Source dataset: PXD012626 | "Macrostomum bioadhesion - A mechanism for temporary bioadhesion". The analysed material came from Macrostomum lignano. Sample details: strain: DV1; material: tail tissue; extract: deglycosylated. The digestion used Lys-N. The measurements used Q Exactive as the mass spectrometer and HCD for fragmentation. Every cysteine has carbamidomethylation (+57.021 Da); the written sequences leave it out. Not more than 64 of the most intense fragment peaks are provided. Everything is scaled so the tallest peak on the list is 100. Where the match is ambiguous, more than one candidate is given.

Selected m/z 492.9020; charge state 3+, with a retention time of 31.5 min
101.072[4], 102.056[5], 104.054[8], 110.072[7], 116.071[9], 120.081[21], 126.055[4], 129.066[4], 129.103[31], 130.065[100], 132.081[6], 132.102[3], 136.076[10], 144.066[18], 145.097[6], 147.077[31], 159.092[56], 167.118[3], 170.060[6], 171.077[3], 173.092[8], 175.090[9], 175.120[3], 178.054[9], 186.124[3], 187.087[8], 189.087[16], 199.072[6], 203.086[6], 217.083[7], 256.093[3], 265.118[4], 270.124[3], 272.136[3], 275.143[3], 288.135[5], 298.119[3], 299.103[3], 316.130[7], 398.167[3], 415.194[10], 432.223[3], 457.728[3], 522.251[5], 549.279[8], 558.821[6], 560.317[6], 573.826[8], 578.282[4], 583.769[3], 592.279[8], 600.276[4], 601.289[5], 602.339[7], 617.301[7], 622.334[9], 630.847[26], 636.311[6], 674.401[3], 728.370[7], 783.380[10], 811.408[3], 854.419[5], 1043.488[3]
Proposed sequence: KGNDQGKWEWTAG
Estimated confidence: 99%
Mods: none
Formula: C65H93N19O21
Calculated mass: 1475.6793 Da
Mass error: +3.3 ppm
Explained intensity: 23%
Backbone bonds with an ion: 7 of 12
Species: Macrostomum lignano
Residues whose order the peaks leave open: K1-G2, N3-D4, Q5-G6, W10-T11, A12-G13
What each peak is:
  101.07 Imm-Q
  102.06 Imm-E
  129.07 y2-H2O
  147.08 y2
  159.09 Imm-W
  186.12 b2
  398.17 b4-NH3
  415.19 b4
  457.73 b8^2+
  522.25 b9^2+
  600.28 b6
  728.37 b7
  1043.49 b9